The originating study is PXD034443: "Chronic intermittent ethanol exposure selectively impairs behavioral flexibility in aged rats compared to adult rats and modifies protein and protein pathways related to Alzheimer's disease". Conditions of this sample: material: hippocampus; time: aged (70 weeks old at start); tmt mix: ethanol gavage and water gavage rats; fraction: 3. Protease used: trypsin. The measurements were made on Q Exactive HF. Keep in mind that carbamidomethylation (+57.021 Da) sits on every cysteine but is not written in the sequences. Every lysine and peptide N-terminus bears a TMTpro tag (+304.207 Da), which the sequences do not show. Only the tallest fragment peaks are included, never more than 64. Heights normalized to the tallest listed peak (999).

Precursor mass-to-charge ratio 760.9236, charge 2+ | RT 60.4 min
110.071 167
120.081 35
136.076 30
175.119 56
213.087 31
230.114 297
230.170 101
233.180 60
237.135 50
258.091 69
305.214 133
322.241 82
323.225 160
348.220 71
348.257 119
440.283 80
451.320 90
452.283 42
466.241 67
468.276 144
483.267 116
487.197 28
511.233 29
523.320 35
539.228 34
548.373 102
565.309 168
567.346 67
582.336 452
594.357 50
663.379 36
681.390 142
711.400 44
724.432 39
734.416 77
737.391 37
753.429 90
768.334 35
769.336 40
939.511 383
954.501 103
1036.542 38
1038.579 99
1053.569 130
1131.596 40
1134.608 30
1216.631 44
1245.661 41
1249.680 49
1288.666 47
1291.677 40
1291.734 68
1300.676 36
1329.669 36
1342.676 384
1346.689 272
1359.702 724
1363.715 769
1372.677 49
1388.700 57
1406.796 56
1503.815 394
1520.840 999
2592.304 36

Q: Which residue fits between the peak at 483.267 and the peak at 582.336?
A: Gap: 99.069 | Match: valine (V) | Residue mass: 99.068

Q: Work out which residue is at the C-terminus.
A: N = asparagine.

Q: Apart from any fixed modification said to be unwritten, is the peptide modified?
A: Nope.

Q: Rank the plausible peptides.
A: YVGSLDVPRPN - confident, 99%

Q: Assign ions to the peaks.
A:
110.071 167 n/a
120.081 35 n/a
136.076 30 imm Y
175.119 56 n/a
213.087 31 y2-17
230.114 297 y2
230.170 101 n/a
233.180 60 n/a
237.135 50 n/a
258.091 69 n/a
305.214 133 whole tag
322.241 82 n/a
323.225 160 n/a
348.220 71 n/a
348.257 119 n/a
440.283 80 a1
451.320 90 n/a
452.283 42 n/a
466.241 67 y4-17
468.276 144 b1
483.267 116 y4
487.197 28 n/a
511.233 29 n/a
523.320 35 n/a
539.228 34 n/a
548.373 102 n/a
565.309 168 y5-17
567.346 67 b2
582.336 452 y5
594.357 50 n/a
663.379 36 n/a
681.390 142 n/a
711.400 44 b4
724.432 39 n/a
734.416 77 n/a
737.391 37 n/a
753.429 90 n/a
768.334 35 n/a
769.336 40 n/a
939.511 383 b6
954.501 103 y9
1036.542 38 y10-17
1038.579 99 b7
1053.569 130 y10
1131.596 40 n/a
1134.608 30 n/a
1216.631 44 n/a
1245.661 41 n/a
1249.680 49 n/a
1288.666 47 n/a
1291.677 40 n/a
1291.734 68 b9
1300.676 36 n/a
1329.669 36 n/a
1342.676 384 n/a
1346.689 272 n/a
1359.702 724 n/a
1363.715 769 n/a
1372.677 49 n/a
1388.700 57 n/a
1406.796 56 n/a
1503.815 394 n/a
1520.840 999 prec
2592.304 36 n/a

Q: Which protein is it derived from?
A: Carboxyl-terminal PDZ ligand of neuronal nitric oxide synthase protein (Nos1ap, O54960), residues 36 to 46; the same sequence is also encoded elsewhere (other genes: 1).

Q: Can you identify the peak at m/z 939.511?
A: The peak at m/z 939.511 belongs to b6, i.e. the first 6 residues (YVGSLD), charge 1+.

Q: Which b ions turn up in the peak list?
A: b1, b2, b4, b6, b7 and b9.